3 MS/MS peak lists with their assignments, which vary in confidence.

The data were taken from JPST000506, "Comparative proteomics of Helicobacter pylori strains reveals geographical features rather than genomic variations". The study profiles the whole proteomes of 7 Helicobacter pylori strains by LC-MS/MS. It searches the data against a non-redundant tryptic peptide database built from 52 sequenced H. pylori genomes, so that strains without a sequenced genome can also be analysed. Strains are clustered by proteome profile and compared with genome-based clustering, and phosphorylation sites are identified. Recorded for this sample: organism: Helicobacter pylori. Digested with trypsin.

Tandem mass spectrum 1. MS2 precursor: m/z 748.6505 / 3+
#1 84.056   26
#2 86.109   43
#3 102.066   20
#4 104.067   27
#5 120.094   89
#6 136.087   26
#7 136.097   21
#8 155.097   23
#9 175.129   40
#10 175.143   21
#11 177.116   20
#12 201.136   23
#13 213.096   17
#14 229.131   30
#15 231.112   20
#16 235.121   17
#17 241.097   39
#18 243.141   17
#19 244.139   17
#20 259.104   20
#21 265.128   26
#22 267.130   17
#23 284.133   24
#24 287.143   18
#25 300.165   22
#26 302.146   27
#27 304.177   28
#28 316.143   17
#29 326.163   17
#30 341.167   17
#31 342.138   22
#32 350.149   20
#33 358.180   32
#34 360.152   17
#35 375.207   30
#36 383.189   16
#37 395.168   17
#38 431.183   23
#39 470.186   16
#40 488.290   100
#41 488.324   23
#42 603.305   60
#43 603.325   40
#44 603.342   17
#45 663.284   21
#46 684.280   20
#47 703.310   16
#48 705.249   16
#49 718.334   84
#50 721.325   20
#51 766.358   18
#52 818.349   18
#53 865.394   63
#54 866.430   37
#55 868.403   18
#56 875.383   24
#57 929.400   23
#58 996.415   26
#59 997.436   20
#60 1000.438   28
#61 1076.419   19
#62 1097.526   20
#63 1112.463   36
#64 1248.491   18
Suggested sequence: ATEEIYEGFADMFDDLAER and a sodium ion in place of a proton (+21.982 Da), position not fixed by the fragments
Estimated confidence: 0.40
Other possibilities: another sequence or form (0.60)
Explained peaks:
375.207  y3
488.290  y4
603.305  y5
718.334  y6
865.394  y7
996.415  y8
302.146  b3
431.183  b4
1248.491  b11
287.143  y2-NH3
358.180  y3-NH3
284.133  b3-H2O
818.349  b7-H2O
875.383  b8-H2O

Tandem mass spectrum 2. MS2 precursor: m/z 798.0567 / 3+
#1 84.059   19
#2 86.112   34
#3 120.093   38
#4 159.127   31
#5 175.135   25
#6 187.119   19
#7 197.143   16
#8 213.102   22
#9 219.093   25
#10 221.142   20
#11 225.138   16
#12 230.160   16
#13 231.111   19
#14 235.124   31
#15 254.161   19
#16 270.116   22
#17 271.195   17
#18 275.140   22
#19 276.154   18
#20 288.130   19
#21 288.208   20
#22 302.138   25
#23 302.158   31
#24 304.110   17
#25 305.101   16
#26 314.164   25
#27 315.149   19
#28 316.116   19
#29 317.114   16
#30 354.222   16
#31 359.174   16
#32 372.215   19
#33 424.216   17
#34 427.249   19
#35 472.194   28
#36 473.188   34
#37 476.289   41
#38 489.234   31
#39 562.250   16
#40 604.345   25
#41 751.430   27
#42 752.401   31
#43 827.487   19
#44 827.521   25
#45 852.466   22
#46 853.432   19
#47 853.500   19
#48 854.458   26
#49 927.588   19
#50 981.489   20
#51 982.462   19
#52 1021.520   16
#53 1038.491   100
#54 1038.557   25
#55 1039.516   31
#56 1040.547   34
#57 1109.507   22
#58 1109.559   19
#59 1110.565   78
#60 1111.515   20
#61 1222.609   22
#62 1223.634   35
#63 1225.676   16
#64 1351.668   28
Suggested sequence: SVDMGFFSGIQLAGETFQSTLR with an M+1 precursor
Estimated confidence: 0.35
Other possibilities: SVDMGFFSGIQLAGETFQ[Deamidated]STLR (0.15); SVDMGFFSGIQ[Deamidated]LAGETFQSTLR (0.10); another sequence or form (0.40)
Explained peaks for the first candidate:
288.208  y2
476.289  y4
604.345  y5
751.430  y6
852.466  y7
981.489  y8
1038.491  y9
1109.559  y10
1222.609  y11
302.138  b3
372.215  y3-NH3
1021.520  y9-NH3
752.401  y14-NH3 2+
472.194  b5-H2O
1110.565  y10 M+1

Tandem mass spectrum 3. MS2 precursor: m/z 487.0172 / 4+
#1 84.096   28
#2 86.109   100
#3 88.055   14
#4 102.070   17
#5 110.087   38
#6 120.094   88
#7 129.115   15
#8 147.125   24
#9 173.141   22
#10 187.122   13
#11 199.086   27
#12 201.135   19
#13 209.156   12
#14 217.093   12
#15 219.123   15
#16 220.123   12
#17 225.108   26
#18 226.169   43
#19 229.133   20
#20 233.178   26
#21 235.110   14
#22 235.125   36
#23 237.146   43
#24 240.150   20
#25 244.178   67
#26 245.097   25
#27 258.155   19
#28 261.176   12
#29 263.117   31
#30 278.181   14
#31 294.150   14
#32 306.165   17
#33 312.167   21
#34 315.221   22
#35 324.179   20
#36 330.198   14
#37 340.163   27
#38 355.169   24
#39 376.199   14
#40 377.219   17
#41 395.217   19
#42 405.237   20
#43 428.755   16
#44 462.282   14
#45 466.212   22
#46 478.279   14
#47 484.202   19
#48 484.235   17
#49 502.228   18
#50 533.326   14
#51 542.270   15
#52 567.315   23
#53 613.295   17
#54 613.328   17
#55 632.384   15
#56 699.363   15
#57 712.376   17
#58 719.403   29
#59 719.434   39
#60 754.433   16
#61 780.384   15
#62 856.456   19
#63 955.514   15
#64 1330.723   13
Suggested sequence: KDLGSLDFIVHSVAFAPK with an M+1 precursor
Estimated confidence: 0.55
Other possibilities: QDLGSLDFIVHSVAFAPK with an M+1 precursor (0.30); another sequence or form (0.15)
Explained peaks for the first candidate:
462.282  y4
533.326  y5
632.384  y6
719.403  y7
856.456  y8
428.755  y8 2+
955.514  y9
478.279  y9 2+
1330.723  y12
613.328  b11 2+
484.235  b5-NH3
712.376  b7-NH3